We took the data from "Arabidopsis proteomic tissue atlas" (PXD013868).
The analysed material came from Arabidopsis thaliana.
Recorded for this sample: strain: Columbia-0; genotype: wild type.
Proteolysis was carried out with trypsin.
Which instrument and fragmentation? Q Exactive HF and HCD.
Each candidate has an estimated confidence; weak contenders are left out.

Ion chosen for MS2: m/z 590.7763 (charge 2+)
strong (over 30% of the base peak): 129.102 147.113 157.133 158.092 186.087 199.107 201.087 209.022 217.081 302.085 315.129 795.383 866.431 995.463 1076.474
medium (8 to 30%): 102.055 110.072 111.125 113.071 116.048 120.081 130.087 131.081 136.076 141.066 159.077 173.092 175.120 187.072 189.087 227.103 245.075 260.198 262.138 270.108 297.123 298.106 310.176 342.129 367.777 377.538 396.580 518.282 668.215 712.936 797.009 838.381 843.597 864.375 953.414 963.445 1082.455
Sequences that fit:
  NAEANYEELK [almost certain]
Formula: C50H77N13O20
Precursor error: -2.3 ppm
Intensity explained: 44%
Bond coverage: 6 of 9
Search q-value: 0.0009
Measured neutral mass: 1179.538 Da
Order taken from the database: N1-A2, N5-Y6
Explained peaks: 102.055 imm E, 129.102 y1-H2O, 130.087 y1-NH3, 136.076 imm Y, 147.113 y1, 158.092 a2, 186.087 b2, 260.198 y2, 297.123 b3-H2O, 298.106 b3-NH3, 315.129 b3, 518.282 y4, 795.383 y6, 866.431 y7, 995.463 y8